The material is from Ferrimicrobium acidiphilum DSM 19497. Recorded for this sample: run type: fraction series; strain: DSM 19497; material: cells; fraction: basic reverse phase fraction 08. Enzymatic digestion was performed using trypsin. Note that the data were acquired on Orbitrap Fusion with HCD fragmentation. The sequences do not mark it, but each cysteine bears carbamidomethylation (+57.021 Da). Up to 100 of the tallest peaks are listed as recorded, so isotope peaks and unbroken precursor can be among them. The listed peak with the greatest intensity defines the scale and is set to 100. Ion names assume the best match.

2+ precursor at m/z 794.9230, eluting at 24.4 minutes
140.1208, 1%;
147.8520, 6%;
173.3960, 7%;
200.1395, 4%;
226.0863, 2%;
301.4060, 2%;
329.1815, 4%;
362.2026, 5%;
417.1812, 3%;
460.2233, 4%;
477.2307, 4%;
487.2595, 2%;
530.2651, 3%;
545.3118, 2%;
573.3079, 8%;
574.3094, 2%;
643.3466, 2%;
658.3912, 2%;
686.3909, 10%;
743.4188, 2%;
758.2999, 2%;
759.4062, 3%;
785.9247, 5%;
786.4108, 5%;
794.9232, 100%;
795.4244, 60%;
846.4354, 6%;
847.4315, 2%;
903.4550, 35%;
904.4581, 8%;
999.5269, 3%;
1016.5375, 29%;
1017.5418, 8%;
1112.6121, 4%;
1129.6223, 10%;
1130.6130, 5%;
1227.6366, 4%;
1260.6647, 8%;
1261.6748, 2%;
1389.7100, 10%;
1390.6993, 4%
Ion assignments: precursor^2 (794.92), precursor^2 M+1 (795.42), y9 (903.46), y10 (1016.54), y11 (1129.62), y13 (1389.71), b6 (686.39), y12 (1260.66), y9 M+1 (904.46), b5 (573.31), y10 M+1 (1017.54), y8 (846.44), y3 (362.20), precursor-NH3^2 (786.41), precursor-H2O^2 (785.92), y4 (477.23), b2 (200.14), b11 (1112.61), b3 (329.18), b12 (1227.64), b4 (460.22), b10 (999.53), y14^2 (759.41), y6-H2O (643.35), b7 (743.42), y8 M+1 (847.43), y12 M+1 (1261.67), internal EMIL (487.26), a5 (545.31), b5 M+1 (574.31)
Top candidate: AKEMILGGQAIDSQK
Estimated confidence: confident, 99%
Other contenders: n/a
PTMs: none; Chemical formula: C67H117N19O23S; Mass error: +1.5 ppm; Intensity explained: 91%; Cleavages seen: 10 of 14; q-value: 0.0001; Protein's organism: Ferrimicrobium acidiphilum; Order not shown by the fragments: G8-A10, S13-K15